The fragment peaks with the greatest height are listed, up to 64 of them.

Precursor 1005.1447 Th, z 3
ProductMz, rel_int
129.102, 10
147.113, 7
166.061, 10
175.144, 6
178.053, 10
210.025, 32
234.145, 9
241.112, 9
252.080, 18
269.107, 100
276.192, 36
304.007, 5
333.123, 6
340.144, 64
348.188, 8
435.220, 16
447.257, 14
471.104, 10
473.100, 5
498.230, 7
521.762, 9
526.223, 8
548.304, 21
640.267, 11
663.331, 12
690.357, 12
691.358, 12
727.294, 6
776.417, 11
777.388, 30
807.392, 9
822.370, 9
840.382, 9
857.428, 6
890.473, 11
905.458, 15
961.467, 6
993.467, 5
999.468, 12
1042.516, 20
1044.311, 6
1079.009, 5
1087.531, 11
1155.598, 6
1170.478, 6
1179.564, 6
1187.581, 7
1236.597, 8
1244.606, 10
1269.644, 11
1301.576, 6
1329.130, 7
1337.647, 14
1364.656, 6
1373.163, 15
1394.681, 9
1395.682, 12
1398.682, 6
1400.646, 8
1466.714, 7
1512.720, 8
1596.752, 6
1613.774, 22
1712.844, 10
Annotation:
129.102  y(1)-H2O
147.113  y(1)
234.145  y(2)
241.112  a(2)
269.107  b(2)
340.144  b(3)
348.188  y(3)
435.220  y(4)
498.230  a(4)
521.762  y(9)++
526.223  b(4)
548.304  y(5)
640.267  b(5)
663.331  y(6)
727.294  b(6)
776.417  y(7)
807.392  y(14)++
822.370  b(7)-H2O
840.382  b(7)
905.458  y(8)
961.467  y(25)+++
999.468  precursor-NH3+++
1042.516  y(9)
1079.009  y(19)-NH3++
1087.531  y(19)++
1155.598  y(10)
1170.478  b(10)-H2O
1187.581  y(21)++
1244.606  y(22)++
1269.644  y(11)
1301.576  b(11)
1329.130  y(23)-NH3++
1337.647  y(23)++
1364.656  y(24)-NH3++
1373.163  y(24)++
1398.682  y(12)
1400.646  b(12)
1512.720  y(13)
1596.752  y(14)-NH3
1613.774  y(14)
1712.844  y(15)
Match: MHAWNSIC[+57.0215]STLVTNENLHELDLSNSK (confidence 0.99)
Modifications: carbamidomethylation on C8
Theoretical neutral mass: 3012.4070 Da
Cleavages seen: 22 of 25
Protein match: NACHT, LRR and PYD domains-containing protein 13 (NLRP13, Q86W25)
Protein's organism: Homo sapiens
Measured neutral mass: 3012.412 Da

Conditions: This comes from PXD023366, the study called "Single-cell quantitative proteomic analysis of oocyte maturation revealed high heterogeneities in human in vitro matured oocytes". The biological material was derived from Homo sapiens. Sample details: material: oocyte (single cell); time: germinal vesicle stage; treatment: none (immature). Protease for the digest: trypsin. Spectra were acquired by HCD fragmentation; the instrument was Q Exactive HF.